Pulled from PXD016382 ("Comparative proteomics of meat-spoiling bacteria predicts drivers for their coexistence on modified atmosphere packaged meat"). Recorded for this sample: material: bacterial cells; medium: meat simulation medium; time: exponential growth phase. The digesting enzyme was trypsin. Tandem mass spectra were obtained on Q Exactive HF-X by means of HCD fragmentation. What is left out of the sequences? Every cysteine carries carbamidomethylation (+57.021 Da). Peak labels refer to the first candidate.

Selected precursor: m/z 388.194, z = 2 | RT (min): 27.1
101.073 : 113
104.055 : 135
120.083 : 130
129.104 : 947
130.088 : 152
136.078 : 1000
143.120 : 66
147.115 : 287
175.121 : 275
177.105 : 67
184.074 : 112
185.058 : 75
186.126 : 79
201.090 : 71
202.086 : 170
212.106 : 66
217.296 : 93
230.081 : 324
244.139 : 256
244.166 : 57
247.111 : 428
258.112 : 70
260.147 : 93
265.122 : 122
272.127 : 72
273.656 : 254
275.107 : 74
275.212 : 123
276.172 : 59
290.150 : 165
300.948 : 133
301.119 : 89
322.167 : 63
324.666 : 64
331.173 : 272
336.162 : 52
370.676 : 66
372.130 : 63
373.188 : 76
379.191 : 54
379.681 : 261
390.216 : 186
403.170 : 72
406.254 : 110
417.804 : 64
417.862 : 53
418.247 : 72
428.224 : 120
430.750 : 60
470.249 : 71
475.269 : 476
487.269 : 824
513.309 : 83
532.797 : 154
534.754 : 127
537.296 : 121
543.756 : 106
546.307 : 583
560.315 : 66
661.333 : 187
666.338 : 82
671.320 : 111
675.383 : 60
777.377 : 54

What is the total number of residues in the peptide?
The peptide has 7 residues.

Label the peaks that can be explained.
175.121 -> y1; 202.086 -> a2; 230.081 -> b2; 273.656 -> y5++; 290.150 -> y2; 301.119 -> b3; 322.167 -> y6-H2O++; 331.173 -> y6++; 379.191 -> prec-H2O++; 379.681 -> prec-NH3++; 418.247 -> y3; 475.269 -> y4; 546.307 -> y5; 661.333 -> y6

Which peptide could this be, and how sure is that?
NDAGKDR [99%]

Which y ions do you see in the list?
y1, y2, y3, y4, y5 and y6.